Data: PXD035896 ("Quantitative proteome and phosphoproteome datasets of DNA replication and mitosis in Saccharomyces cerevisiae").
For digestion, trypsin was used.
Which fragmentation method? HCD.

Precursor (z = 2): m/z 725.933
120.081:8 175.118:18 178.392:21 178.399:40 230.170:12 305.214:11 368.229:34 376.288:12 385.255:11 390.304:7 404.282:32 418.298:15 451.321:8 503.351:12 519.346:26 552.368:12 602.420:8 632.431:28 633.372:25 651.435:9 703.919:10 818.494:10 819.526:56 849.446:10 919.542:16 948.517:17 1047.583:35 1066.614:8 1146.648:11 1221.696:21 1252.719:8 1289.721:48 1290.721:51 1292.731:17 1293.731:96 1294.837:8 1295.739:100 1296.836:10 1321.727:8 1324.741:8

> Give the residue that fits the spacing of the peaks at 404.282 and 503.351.
Subtraction gives 99.069, which matches the residue mass of valine (V) (99.068).

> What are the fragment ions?
175.118 -> y1 | 385.255 -> y3 | 633.372 -> y5 | 849.446 -> y7 | 948.517 -> y8 | 1047.583 -> y9 | 404.282 -> b1 | 503.351 -> b2 | 602.420 -> b3 | 818.494 -> b5 | 919.542 -> b6 | 1066.614 -> b7 | 368.229 -> y3-NH3 | 376.288 -> a1 | 120.081 -> immonium F | 305.214 -> cleaved tag

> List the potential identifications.
1. (tmtpro)-VVVSETFPLR, 99%

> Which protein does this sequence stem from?
High-affinity hexose transporter HXT6 (HXT6, P39003), residues 450 to 459; the same sequence is also encoded elsewhere (other genes: 1).

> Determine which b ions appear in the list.
b1, b2, b3, b5, b6 and b7.

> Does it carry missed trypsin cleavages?
Zero missed sites.

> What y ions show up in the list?
y1, y3, y5, y7, y8 and y9.